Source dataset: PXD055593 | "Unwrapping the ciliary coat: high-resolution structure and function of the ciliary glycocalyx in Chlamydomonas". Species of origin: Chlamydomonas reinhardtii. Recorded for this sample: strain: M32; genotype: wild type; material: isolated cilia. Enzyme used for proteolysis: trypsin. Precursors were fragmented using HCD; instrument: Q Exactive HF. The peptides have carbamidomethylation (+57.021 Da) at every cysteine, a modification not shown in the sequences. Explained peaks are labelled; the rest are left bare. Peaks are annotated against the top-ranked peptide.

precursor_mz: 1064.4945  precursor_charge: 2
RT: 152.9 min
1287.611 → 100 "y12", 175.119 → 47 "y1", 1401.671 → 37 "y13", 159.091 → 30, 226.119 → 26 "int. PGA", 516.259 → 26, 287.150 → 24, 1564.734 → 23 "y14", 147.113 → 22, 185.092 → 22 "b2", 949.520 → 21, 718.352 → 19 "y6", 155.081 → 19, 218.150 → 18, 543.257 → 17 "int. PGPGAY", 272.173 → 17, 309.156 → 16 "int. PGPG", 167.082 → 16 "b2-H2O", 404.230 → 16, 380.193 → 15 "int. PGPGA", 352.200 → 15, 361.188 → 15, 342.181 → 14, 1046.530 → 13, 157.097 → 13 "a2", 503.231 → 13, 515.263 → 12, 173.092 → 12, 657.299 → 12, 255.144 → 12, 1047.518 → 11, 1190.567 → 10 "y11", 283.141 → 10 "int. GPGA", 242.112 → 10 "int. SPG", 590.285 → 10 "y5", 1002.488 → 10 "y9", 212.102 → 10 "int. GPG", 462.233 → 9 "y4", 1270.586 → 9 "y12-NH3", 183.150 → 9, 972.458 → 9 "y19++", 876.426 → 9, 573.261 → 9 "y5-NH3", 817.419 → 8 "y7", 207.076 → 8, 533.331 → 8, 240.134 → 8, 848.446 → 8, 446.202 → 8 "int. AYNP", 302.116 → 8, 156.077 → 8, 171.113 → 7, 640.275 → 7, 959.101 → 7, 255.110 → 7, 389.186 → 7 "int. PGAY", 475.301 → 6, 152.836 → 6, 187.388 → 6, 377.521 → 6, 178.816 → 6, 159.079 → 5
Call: PSPGPGAYNPGMNAVQQASER
Probability correct: 99%
Elemental formula: C89H138N28O31S
Calculated mass: 2126.9804 Da
Source protein: Uncharacterized protein (CHLRE_12g538050v5, A0A2K3D5A7)
Location: 30-50
Neutral mass: 2126.974 Da
Residues the ladder does not order: P1-S2, P3-A7, G11-M12, N13-A14, A18-E20